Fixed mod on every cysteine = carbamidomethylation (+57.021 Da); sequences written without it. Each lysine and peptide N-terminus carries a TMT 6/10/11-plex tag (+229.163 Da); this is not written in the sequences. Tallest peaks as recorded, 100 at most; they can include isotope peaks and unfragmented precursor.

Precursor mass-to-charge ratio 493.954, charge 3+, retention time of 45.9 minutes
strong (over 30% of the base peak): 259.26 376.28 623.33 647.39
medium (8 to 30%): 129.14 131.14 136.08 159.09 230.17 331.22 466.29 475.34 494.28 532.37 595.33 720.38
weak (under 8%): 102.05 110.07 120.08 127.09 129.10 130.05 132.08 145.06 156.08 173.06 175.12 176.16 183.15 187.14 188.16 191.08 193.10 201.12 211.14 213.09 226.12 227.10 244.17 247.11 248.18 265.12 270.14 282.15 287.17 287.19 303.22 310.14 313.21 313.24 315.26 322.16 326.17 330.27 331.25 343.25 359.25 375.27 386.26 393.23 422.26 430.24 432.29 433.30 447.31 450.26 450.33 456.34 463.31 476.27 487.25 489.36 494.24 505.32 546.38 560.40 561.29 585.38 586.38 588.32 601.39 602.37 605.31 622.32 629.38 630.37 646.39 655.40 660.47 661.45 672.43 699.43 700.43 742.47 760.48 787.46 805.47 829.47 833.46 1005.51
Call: TYEPIDGVK (prob. 99%)
PTMs: only the fixed ones
Molecular formula: C62[13C]8H112N12[15N]2O20
Intensity explained: 69%
Residues the ladder does not order: Y2-E3
Labelled peaks: 376.28: y1 | 475.34: y2 | 532.37: y3 | 647.39: y4 | 760.48: y5 | 331.22: b1 | 623.33: b3 | 720.38: b4 | 833.46: b5 | 1005.51: b7 | 359.25: y1-17 | 629.38: y4-18 | 630.37: y4-17 | 742.47: y5-18 | 476.27: b2-18 | 605.31: b3-18 | 303.22: a1 | 466.29: a2 | 595.33: a3 | 805.47: a5 | 145.06: internal DG-28 | 173.06: internal DG | 183.15: internal PI-28 | 211.14: internal PI | 227.10: internal EP | 326.17: internal PID | 102.05: Imm-E | 136.08: Imm-Y | 230.17: cleaved tag | 129.14: tag reporter | 131.14: tag reporter

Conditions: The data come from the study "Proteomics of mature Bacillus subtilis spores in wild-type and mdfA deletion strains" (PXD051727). The sample derives from Bacillus subtilis PY79. Cleaved with trypsin. The instrument was Orbitrap Fusion.